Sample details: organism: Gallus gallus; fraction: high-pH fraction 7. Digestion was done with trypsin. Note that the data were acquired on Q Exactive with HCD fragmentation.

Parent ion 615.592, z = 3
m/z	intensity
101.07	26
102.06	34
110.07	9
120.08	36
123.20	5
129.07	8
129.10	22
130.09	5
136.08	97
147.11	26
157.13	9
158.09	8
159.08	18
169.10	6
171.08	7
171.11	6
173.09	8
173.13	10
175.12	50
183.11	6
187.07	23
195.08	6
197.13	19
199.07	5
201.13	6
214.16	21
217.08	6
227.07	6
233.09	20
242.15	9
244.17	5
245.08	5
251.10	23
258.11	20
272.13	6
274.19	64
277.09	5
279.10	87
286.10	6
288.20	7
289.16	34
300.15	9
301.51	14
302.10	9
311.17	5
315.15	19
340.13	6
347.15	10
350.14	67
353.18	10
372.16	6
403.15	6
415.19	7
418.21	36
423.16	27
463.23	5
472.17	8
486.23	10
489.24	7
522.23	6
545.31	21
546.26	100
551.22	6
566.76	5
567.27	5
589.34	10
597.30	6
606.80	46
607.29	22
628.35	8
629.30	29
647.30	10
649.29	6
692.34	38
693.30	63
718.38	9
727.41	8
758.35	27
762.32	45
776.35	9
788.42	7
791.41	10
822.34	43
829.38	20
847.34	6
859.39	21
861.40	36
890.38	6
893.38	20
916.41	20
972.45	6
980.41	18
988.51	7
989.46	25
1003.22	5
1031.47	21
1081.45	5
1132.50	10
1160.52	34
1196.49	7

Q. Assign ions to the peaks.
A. E immonium at 102.06, Y immonium at 136.08, y1-NH3 at 158.09, y1 at 175.12, int(ALG) at 242.15, a2 at 251.10, int(GAE) at 258.11, y2-NH3 at 272.13, b2 at 279.10, y2 at 289.16, int(DAL) at 300.15, int(GED) at 302.10, y6-CH4SO 2+ at 315.15, y6 2+ at 347.15, b3 at 350.14, int(GEDT) at 403.15, y3 at 418.21, y4 at 489.24, y5 at 546.26, y6-CH4SO at 629.30, b6 at 649.29, y6 at 693.30, y7-CH4SO at 758.35, y7 at 822.34, y8-CH4SO at 829.38, b8-H2O at 847.34, y8 at 893.38, y9-CH4SO at 916.41, y9 at 980.41, y10 at 1081.45, y11 at 1196.49

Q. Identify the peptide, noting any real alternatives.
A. YDALGEDTSAEM(+15.99)GAENR
Match probability: 99%

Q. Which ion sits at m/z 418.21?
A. m/z 418.21 corresponds to y3, i.e. the last 3 residues (ENR), charge 1+.